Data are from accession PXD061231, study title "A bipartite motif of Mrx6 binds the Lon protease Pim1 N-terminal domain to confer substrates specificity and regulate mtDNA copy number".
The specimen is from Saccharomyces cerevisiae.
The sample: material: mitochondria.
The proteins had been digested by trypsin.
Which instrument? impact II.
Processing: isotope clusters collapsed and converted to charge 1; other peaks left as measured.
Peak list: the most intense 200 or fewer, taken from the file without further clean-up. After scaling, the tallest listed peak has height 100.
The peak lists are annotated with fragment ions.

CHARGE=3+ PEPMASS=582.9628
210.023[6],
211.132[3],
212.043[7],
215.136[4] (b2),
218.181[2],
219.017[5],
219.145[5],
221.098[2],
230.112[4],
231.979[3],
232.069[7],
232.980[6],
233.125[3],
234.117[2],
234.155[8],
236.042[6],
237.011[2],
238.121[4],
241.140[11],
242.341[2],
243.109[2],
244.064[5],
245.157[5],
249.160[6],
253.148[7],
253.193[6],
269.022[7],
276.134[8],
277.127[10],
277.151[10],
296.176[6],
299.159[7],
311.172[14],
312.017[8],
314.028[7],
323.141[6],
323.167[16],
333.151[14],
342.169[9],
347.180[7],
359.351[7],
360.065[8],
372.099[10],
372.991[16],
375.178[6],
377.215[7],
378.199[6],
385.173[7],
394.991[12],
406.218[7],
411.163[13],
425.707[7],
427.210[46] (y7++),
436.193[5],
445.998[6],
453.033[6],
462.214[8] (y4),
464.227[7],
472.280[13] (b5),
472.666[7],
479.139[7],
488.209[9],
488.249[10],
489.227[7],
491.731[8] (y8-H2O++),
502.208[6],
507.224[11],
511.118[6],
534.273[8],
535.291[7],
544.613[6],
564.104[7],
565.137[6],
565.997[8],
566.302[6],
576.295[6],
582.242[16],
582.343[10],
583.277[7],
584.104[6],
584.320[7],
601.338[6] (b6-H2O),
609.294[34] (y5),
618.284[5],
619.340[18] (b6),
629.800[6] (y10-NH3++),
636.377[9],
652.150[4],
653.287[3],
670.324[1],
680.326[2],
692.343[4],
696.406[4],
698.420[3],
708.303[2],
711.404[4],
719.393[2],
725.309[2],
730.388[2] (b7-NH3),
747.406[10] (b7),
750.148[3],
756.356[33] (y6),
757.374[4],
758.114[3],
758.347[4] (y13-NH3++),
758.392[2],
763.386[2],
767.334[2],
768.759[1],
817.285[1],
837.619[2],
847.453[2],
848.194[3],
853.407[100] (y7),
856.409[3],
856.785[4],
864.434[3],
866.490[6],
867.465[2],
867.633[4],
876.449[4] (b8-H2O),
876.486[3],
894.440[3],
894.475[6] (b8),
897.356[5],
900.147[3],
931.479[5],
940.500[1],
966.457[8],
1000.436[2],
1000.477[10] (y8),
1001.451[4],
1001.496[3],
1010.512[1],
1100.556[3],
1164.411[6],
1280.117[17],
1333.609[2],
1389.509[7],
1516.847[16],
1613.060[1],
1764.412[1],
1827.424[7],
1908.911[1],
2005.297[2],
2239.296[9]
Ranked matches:
- TLLSGFQFPFFGEEK (almost certain)
Modifications: none | Molecular formula: C85H119N17O23 | Monoisotopic mass: 1745.8665 Da | Precursor error: +0.1 ppm | Bonds covered: 8 of 14 | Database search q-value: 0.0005 | Protein: Large ribosomal subunit protein uL5m (MRPL7, P36519) | Position in protein: 278-292 | Neutral mass: 1745.867 Da